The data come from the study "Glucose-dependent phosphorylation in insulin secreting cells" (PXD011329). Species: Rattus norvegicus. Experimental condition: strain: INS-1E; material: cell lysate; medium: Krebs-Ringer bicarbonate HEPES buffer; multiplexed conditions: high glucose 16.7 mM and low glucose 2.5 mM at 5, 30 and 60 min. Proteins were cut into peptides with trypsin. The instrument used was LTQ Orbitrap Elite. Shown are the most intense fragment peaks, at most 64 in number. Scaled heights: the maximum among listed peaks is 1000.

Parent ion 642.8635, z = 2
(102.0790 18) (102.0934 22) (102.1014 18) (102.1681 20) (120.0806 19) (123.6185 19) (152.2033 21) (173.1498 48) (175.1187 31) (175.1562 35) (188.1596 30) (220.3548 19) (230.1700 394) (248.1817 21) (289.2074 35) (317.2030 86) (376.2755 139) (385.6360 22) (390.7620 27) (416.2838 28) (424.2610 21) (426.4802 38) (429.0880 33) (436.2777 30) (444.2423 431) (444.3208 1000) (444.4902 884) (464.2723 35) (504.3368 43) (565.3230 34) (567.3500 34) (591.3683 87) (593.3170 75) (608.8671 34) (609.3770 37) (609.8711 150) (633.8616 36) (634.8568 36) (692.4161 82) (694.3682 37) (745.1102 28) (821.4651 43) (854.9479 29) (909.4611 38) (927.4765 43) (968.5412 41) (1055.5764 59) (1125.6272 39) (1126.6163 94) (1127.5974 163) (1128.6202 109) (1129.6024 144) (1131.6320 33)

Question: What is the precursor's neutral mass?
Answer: Using (m/z − 1.00728) × 2, the mass is 1283.712 Da.

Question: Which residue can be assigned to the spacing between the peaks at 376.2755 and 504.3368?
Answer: Observed difference: 128.0613. Matching residue: glutamine (Q). Residue mass: 128.0586.

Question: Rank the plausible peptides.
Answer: {"[+229.1629]-SFETSQK[+229.1629]": "very high, 99%"}

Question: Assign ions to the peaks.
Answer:
ion	m/z
immonium F	120.0806
whole tag	230.1700
a1	289.2074
b1	317.2030
y1	376.2755
a2	436.2777
b2	464.2723
y2	504.3368
a3	565.3230
y3	591.3683
b3	593.3170
prec-H2O^2	633.8616
y4	692.4161
b4	694.3682
y5	821.4651
b6	909.4611
y6	968.5412

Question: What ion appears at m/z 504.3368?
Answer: m/z 504.3368 is labelled y2, which refers to the last 2 residues (QK), charge 1+.

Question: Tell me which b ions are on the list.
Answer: b1, b2, b3, b4 and b6.

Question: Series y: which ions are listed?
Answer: y1, y2, y3, y4, y5 and y6.